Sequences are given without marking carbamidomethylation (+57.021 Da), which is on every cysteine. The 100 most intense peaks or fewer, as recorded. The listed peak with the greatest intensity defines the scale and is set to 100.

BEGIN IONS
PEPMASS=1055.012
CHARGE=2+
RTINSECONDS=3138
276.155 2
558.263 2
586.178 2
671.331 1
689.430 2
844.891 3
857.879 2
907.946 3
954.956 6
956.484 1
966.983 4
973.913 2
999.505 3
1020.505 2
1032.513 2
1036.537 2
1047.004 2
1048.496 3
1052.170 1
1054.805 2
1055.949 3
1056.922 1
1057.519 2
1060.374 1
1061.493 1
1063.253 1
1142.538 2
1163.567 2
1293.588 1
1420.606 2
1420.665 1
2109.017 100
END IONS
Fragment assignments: 276.155 = y2, 671.331 = b6-H2O, 689.430 = y6, 954.956 = y16 2+, 1032.513 = y9, 1163.567 = y10, 1420.606 = b12, 1420.665 = y12, 2109.017 = parent
Possible sequences: {"SLPYEVQEMNNDATLKEK": "fairly high"}
PTMs: none
Calculated mass: 2108.0096 Da
Backbone bonds with an ion: 6 of 17
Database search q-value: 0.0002
Protein: Carboxyl-terminal processing protease (SAMN05444388_101511, A0A1M5GQG6)
Protein positions: 664-681
Species: Flavobacterium johnsoniae
Order not shown by the fragments: S1-L2, P3-V6, Q7-E8, N10-D12, A13-K16, E17-K18

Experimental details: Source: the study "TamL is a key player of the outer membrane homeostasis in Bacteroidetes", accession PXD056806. This one is from Flavobacterium johnsoniae. Sample conditions: medium: CYE medium. For digestion, trypsin was used. These spectra were measured on timsTOF Pro.